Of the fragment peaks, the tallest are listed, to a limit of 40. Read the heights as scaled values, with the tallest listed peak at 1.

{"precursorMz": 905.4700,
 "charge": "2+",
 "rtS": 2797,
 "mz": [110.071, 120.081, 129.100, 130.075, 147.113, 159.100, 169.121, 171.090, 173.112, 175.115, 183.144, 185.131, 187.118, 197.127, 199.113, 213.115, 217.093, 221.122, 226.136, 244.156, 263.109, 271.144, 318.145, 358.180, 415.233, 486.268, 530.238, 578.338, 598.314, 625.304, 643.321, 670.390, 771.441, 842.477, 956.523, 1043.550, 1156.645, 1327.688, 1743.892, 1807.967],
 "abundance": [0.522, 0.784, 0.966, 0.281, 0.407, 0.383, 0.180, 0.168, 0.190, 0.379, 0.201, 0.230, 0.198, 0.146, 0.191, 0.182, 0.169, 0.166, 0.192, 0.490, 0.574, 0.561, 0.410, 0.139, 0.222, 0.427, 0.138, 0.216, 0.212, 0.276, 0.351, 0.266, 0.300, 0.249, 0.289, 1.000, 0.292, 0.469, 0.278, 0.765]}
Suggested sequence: FSTFGNLSNATAIAGNPK
Probability correct: 0.90
Runners-up: -
Mods: none | Elemental formula: C80H124N22O26 | Precursor mass error: +10.9 ppm | Share of listed intensity explained: 37% | Bond coverage: 10 of 17 | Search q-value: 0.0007 | Protein match: Hemoglobin subunit rho-like (HBB, A0AAD8D413) | Position in protein: 43-60 | Measured neutral mass: 1808.925 Da | Specificity: one end was not made by the enzyme | Order taken from the database: F1-F4, G5-N6, A12-I13, G15-P17
What each peak is: 120.081 (immonium F), 147.113 (y1), 318.145 (b3-H2O), 415.233 (y4), 486.268 (y5), 670.390 (y7), 771.441 (y8), 842.477 (y9), 956.523 (y10), 1043.550 (y11), 1156.645 (y12), 1327.688 (y14)

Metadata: The sample comes from Acipenser baerii. Sample conditions: material: seminal plasma; treatment: LH-RH injection. The proteins underwent trypsin digestion. Instrument = Orbitrap Exploris 480.